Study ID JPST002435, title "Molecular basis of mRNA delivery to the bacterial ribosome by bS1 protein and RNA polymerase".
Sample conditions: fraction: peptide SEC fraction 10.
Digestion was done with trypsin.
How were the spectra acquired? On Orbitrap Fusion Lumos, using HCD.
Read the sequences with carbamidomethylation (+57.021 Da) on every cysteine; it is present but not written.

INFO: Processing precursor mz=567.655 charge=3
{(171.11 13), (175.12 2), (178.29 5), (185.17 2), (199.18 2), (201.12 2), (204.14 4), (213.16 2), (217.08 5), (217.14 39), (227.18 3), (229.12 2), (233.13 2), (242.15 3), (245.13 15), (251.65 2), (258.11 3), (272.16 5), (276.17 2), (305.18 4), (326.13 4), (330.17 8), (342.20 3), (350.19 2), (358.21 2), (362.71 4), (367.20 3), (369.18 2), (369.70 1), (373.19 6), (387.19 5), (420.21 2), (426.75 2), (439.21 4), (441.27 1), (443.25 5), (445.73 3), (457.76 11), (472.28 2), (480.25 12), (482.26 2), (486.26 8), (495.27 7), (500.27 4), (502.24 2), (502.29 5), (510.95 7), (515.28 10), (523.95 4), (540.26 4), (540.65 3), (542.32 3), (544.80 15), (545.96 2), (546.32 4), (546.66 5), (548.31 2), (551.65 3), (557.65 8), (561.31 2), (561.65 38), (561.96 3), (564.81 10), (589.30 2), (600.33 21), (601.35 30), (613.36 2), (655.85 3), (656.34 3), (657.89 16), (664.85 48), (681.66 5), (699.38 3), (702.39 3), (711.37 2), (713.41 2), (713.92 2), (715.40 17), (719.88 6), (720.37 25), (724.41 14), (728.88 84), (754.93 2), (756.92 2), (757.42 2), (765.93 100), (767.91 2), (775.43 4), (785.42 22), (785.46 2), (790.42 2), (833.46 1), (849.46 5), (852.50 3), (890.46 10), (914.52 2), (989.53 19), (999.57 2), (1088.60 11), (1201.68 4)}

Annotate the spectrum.
305.18: y3, 420.21: y4, 548.31: y5, 775.43: y7, 890.46: y8, 445.73: y8(2+), 989.53: y9, 495.27: y9(2+), 1088.60: y10, 544.80: y10(2+), 1201.68: y11, 601.35: y11(2+), 657.89: y12(2+), 715.40: y13(2+), 765.93: y14(2+), 510.95: y14(3+), 171.11: b2, 272.16: b3, 387.19: b4, 500.27: b5, 613.36: b6, 757.42: y7-18, 756.92: y14-18(2+), 369.18: b4-18, 482.26: b5-18, 472.28: a5, 561.65: precursor-18(3+), 330.17: ITD internal, 342.20: DIL internal, 441.27: DILV internal, 443.25: ITDI internal

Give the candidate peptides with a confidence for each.
GITDILVVDNLKDGTK
Estimated probability: 0.99
Likely interfering peptide: KM(ox)ALELFKPFIYGK/3 at m/z 567.65, with 204.14: y2, 367.20: y3, 589.30: b5, 702.39: b6, 724.41: y6, 849.46: b7, 852.50: y7, 999.57: y8